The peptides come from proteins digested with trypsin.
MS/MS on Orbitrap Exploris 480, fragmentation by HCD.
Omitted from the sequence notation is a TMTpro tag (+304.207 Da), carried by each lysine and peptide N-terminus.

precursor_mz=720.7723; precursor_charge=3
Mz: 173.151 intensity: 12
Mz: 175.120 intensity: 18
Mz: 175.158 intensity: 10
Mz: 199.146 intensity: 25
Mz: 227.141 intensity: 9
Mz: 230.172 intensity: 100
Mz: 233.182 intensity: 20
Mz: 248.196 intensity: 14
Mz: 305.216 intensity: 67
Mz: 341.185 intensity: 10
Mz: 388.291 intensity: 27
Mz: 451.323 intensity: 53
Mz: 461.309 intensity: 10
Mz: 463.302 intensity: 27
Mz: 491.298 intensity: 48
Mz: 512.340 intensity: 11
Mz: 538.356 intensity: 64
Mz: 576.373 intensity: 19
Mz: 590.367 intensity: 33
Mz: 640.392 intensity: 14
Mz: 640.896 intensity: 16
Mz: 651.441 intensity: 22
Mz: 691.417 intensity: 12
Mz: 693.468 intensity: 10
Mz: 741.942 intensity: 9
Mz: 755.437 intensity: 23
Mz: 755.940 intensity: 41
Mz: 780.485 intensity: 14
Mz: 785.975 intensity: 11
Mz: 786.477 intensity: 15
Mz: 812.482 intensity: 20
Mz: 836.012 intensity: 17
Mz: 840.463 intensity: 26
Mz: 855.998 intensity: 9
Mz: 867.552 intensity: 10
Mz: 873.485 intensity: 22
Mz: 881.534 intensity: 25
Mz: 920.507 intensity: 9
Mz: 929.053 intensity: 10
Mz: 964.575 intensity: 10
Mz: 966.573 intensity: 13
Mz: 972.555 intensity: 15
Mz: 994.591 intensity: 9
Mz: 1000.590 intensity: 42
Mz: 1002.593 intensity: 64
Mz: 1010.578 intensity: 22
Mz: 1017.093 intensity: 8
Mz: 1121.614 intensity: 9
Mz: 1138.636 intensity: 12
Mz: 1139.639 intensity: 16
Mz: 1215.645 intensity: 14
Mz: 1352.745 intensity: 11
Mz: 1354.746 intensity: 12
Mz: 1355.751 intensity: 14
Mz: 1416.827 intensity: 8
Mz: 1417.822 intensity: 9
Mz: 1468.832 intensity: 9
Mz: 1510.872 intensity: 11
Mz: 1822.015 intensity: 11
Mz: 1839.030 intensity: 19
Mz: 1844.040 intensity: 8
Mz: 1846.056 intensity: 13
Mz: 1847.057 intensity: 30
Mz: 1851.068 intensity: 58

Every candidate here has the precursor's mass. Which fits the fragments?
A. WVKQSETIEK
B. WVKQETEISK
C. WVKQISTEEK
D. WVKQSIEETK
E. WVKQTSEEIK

Option B.

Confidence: confident
Assignments:
mz,ion
305.216,whole tag
538.356,y2
451.323,y1
491.298,b1
755.940,b7++ iso1
590.367,b2
463.302,a1
881.534,y5
755.437,b7++
1010.578,y6
651.441,y3
1139.639,y7 iso1
640.896,b5++ iso1
786.477,y8++ iso1
780.485,y4
640.392,b5++
1138.636,y7
785.975,y8++
1121.614,y7-NH3